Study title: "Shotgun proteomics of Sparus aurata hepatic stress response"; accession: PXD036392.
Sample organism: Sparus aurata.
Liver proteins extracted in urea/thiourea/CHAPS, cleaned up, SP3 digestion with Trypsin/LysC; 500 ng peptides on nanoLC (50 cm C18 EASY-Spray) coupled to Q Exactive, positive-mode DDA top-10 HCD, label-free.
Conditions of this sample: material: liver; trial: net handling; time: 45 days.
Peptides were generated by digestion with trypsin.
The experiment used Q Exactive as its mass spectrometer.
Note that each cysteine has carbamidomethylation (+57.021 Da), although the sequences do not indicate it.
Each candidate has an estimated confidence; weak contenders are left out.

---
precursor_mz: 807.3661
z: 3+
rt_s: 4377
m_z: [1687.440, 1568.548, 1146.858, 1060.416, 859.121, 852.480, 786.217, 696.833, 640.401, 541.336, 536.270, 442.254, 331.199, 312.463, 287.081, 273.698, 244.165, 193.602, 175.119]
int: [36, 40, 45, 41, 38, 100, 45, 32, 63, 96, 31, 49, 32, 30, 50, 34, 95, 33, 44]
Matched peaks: 852.480 y8, 541.336 y5, 244.165 y2, 640.401 y6, 287.081 b3-H2O, 331.199 y3
Peptide call: GSCSEAGSFTTHCSVPDVPLSPK - 60%; or something unlisted - 40%